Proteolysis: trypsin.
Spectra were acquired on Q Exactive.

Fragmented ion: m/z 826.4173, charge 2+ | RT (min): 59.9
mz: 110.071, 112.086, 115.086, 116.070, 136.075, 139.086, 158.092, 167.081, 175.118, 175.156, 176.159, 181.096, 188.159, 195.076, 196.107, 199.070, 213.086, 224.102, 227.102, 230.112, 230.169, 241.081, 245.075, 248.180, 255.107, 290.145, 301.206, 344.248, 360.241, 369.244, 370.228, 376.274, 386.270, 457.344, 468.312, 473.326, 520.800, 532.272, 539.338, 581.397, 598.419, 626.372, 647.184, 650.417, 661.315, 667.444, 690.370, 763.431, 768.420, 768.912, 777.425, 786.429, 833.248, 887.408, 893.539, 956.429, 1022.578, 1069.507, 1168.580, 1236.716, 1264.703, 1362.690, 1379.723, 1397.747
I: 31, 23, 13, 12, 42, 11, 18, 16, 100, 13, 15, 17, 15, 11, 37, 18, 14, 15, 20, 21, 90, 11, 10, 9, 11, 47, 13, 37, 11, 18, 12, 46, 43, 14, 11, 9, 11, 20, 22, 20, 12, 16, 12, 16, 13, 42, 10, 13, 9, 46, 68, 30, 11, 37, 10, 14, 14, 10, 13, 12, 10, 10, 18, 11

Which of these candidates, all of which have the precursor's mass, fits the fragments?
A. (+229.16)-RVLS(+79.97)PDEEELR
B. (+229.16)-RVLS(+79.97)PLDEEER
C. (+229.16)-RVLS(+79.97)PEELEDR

C ((+229.16)-RVLS(+79.97)PEELEDR).

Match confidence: very strong, 99%
Peaks accounted for: 175.12 (y(1)+) | 290.15 (y(2)+) | 532.27 (y(4)+) | 661.32 (y(5)+) | 887.41 (y(7)+) | 386.27 (b(1)+) | 598.42 (b(3)+) | 1362.69 (b(9)+) | 158.09 (y(1)-NH3+) | 956.43 (y(8)-H3PO4+) | 1069.51 (y(9)-H3PO4+) | 1168.58 (y(10)-H3PO4+) | 468.31 (b(2)-NH3+) | 581.40 (b(3)-NH3+) | 667.44 (b(4)-H3PO4+) | 893.54 (b(6)-H3PO4+) | 1022.58 (b(7)-H3PO4+) | 1264.70 (b(9)-H3PO4+) | 1379.72 (b(10)-H3PO4+) | 690.37 (b(10)-H3PO4++) | 457.34 (a(2)+) | 777.43 (p-H3PO4++) | 112.09 (immonium R-NH3) | 230.17 (tag ion)